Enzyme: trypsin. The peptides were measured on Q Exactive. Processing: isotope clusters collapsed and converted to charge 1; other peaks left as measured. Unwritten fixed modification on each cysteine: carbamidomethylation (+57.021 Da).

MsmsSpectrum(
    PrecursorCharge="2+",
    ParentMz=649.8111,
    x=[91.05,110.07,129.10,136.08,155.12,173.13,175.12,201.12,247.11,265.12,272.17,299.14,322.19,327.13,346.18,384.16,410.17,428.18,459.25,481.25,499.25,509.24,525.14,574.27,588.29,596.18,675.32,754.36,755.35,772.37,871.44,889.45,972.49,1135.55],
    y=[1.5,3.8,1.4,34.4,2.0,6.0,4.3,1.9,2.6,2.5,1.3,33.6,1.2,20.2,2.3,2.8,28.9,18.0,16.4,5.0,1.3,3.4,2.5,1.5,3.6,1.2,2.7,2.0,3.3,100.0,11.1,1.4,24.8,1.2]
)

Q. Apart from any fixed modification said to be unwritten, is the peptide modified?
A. No, there is none to report.

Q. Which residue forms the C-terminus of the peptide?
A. Arginine, R.

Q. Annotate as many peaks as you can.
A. y1 at 175.12 | y2 at 322.19 | y3 at 459.25 | y4 at 574.27 | y5 at 675.32 | y6 at 772.37 | y7 at 871.44 | y8 at 972.49 | y9 at 1135.55 | b2 at 327.13 | b3 at 428.18 | y6-H2O at 754.36 | y6-NH3 at 755.35 | b3-H2O at 410.17 | b4-H2O at 509.24 | a2 at 299.14 | TV-CO internal at 173.13 | TV internal at 201.12 | YT-H2O internal at 247.11 | YT internal at 265.12 | imm(H) at 110.07 | imm(Y) at 136.08

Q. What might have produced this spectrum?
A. YYTVPTDHFR
How sure: 99%
Other possibilities: n/a

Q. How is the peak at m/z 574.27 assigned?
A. That's y4 at m/z 574.27, in other words the last 4 residues (DHFR), charge 1+.

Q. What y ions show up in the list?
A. y1, y2, y3, y4, y5, y6, y7, y8 and y9.

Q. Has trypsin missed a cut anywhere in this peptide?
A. There are none.